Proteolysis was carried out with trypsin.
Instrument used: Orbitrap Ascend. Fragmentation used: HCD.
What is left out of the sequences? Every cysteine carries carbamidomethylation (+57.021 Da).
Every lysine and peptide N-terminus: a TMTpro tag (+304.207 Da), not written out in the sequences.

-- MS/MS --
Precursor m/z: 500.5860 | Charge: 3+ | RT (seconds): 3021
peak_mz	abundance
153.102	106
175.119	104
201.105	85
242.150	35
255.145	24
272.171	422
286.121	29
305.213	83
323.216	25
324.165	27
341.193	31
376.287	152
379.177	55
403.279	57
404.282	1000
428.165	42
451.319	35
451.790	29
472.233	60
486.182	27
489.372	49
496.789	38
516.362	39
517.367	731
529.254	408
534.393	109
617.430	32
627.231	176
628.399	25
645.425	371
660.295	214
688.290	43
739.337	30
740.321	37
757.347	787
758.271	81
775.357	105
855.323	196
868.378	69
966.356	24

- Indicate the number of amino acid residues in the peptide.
  10 residues.

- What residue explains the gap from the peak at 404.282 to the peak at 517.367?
  The match is leucine or isoleucine (L/I): gap 113.085, residue mass 113.084.

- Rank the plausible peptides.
  - VIQPMGMS(ph)PR | 0.99

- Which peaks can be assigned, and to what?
  175.119 (y1), 242.150 (int IQ), 255.145 (y2-NH3), 272.171 (y2), 286.121 (int PMG), 305.213 (cleaved tag), 341.193 (y3-H3PO4), 376.287 (a1), 379.177 (y7-H3PO4(2+)), 404.282 (b1), 428.165 (y7(2+)), 472.233 (y4-H3PO4), 489.372 (a2), 517.367 (b2), 529.254 (y5-H3PO4), 617.430 (a3), 627.231 (y5), 628.399 (b3-NH3), 645.425 (b3), 660.295 (y6-H3PO4), 757.347 (y7-H3PO4), 758.271 (y6), 855.323 (y7), 966.356 (y8-NH3)

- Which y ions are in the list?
  y1, y2, y5, y6 and y7.

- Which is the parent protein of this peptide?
  Chaperone Ric-8A (RIC8A, Q9NPQ8), residues 495 to 504.